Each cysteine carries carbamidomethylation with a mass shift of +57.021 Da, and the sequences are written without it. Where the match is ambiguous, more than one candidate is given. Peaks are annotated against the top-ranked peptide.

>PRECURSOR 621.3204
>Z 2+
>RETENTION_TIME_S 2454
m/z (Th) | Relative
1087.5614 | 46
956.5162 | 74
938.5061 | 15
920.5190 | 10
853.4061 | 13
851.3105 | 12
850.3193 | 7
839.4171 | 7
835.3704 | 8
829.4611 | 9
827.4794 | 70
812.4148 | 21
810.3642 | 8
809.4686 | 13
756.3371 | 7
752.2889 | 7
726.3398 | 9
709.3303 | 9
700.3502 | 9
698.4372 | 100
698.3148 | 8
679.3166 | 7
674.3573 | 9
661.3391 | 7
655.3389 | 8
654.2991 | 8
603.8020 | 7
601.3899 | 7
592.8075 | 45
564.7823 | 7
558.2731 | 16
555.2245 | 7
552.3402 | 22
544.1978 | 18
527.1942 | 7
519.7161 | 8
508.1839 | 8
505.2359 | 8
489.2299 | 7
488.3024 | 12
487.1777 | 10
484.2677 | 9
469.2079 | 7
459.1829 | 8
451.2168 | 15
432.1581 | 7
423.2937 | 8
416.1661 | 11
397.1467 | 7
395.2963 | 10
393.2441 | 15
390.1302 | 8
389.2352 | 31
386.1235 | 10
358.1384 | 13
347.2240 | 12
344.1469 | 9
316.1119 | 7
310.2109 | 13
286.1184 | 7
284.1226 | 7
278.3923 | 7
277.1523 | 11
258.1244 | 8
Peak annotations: 258.1244 is a3 | 286.1184 is b3 | 310.2109 is internal-PLV | 358.1384 is internal-PME | 389.2352 is y3 | 390.1302 is internal-MEE | 397.1467 is b4-H2O | 423.2937 is internal-PLVI | 487.1777 is internal-PMEE | 488.3024 is y4 | 544.1978 is b5 | 592.8075 is y10^2+ | 601.3899 is y5 | 698.4372 is y6 | 809.4686 is y7-H2O | 827.4794 is y7 | 853.4061 is b8 | 938.5061 is y8-H2O | 956.5162 is y8 | 1087.5614 is y9
Assignment: GPMEEPLVIEK
Assignment confidence: 99%
Other possibilities: none
Modified residues: none | Elemental formula: C55H92N12O18S | Calculated mass: 1240.6373 Da | Cleavages seen: 8 of 10 | Cleavage: one end was not made by the enzyme | Residues the ladder does not order: I9-K11

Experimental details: Experimental condition: organism: Macaca fascicularis; material: sperm. Proteolysis: trypsin. Instrument | timsTOF Pro.